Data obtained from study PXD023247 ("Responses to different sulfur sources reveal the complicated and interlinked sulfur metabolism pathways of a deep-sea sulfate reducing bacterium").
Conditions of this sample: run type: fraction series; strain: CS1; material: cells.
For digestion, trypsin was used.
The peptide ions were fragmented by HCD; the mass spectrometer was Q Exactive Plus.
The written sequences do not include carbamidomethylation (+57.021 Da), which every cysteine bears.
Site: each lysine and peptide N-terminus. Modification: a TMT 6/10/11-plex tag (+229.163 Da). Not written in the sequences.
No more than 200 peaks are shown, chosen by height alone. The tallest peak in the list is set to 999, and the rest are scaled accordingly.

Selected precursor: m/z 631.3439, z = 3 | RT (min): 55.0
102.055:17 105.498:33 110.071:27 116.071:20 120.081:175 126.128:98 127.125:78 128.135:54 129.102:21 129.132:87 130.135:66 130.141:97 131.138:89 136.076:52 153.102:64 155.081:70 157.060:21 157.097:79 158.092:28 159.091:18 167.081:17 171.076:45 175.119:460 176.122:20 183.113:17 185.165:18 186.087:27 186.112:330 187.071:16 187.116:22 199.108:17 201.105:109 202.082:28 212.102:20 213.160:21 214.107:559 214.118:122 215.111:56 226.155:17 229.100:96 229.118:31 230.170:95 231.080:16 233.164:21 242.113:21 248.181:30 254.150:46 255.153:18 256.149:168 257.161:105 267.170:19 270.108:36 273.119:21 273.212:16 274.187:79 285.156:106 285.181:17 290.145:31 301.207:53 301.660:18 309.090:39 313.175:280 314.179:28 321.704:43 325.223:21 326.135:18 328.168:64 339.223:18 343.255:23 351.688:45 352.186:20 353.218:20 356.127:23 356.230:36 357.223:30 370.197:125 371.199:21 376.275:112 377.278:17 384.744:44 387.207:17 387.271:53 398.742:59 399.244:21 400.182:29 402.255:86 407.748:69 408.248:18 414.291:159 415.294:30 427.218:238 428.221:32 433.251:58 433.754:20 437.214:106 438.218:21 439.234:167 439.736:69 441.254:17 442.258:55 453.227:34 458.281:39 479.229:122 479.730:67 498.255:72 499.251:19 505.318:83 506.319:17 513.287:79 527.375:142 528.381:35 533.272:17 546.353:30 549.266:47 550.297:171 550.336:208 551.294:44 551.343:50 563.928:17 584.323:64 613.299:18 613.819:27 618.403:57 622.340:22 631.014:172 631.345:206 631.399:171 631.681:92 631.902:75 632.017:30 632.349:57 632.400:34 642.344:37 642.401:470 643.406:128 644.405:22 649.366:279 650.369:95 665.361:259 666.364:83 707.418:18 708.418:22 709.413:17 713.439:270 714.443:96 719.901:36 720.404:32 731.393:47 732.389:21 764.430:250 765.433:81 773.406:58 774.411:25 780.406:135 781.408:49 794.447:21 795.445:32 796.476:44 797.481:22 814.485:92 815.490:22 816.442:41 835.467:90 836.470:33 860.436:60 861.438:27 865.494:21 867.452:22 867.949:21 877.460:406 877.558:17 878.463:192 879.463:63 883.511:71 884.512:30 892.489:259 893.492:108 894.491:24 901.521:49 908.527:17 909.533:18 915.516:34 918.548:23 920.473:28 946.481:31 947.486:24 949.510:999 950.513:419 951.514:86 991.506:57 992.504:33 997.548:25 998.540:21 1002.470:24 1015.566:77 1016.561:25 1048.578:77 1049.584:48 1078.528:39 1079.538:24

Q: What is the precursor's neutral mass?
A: By the relation M = (m/z − 1.00728) × 3, M is 1891.010 Da.

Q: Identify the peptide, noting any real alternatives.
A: ALIDATSNPMVLFDR (confidence 99%)

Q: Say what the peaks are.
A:
ion	m/z
y1	175.119
y2	290.145
y3	437.214
y4	550.297
y5	649.366
y6	780.406
y7	877.460
y7^2+	439.234
y8	991.506
y9	1078.528
b1	301.207
b2	414.291
b3	527.375
b4	642.401
b5	713.439
b6	814.485
b7	901.521
b8	1015.566
y1-NH3	158.092
y2-NH3	273.119
y4-NH3	533.272
y7-NH3	860.436
b6-H2O	796.476
b7-H2O	883.511
b8-H2O	997.548
a1	273.212
prec^3+	631.345
internal-PMV	328.168
internal-TSNP	400.182
internal-PMVL	441.254
imm F	120.081
cleaved tag	230.170
reporter	126.128
reporter	127.125
reporter	128.135
reporter	129.132
reporter	130.135
reporter	130.141
reporter	131.138
y1 isotope	176.122
b2 isotope	415.294
y3 isotope	438.218
y7^2+ isotope	439.736
b3 isotope	528.381
prec^3+ isotope	631.681
prec^3+ 2nd isotope	632.017
prec^3+ 3rd isotope	632.349
b4 isotope	643.406
b4 2nd isotope	644.405
y5 isotope	650.369
b5 isotope	714.443
y6 isotope	781.408
b6-H2O isotope	797.481
b6 isotope	815.490
y7-NH3 isotope	861.438
y7 isotope	878.463
y7 2nd isotope	879.463
b7-H2O isotope	884.512
y8 isotope	992.504
b8 isotope	1016.561
y9 isotope	1079.538

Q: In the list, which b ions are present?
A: b1, b2, b3, b4, b5, b6, b7 and b8.